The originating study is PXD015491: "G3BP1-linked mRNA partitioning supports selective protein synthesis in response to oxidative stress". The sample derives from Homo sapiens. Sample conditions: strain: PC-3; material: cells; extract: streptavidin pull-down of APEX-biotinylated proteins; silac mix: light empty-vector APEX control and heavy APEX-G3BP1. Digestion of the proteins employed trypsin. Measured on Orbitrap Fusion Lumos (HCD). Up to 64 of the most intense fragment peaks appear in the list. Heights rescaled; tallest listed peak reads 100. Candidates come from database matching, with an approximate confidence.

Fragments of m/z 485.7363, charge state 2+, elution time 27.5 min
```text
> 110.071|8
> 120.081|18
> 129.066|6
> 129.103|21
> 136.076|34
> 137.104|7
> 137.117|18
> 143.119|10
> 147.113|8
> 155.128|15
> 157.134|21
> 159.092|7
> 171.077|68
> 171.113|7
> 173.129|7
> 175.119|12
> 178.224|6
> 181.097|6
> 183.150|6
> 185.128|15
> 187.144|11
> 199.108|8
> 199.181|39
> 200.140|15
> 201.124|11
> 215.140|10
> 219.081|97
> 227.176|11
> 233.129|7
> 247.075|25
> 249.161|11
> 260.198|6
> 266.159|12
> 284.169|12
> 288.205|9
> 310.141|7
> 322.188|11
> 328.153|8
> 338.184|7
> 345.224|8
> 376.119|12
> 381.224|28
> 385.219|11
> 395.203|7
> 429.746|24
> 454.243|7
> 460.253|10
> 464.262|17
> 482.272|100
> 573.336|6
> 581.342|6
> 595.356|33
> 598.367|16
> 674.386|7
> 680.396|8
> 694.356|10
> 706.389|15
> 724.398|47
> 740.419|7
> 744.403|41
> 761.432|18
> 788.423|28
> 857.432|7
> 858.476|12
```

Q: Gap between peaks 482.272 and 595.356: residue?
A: The gap is 113.084, which matches leucine or isoleucine (L/I), residue mass 113.084.

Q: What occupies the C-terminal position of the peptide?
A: It is lysine (K).

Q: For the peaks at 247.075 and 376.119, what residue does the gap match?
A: It works out to 129.044, which fits glutamate (E) (residue mass 129.043).

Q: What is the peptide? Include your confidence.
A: DMELPTEK[Label:13C(6)15N(2)] (0.99)

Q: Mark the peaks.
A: 155.128 (y1), 284.169 (y2), 385.219 (y3), 482.272 (y4), 595.356 (y5), 724.398 (y6), 247.075 (b2), 376.119 (b3), 137.117 (y1-H2O), 266.159 (y2-H2O), 464.262 (y4-H2O), 233.129 (y4-NH3 2+), 706.389 (y6-H2O), 219.081 (a2), 310.141 (internal-PTE-H2O), 328.153 (internal-PTE)

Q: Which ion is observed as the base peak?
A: m/z 482.272 is identified as y4, representing the last 4 residues (PTEK), charge 1+.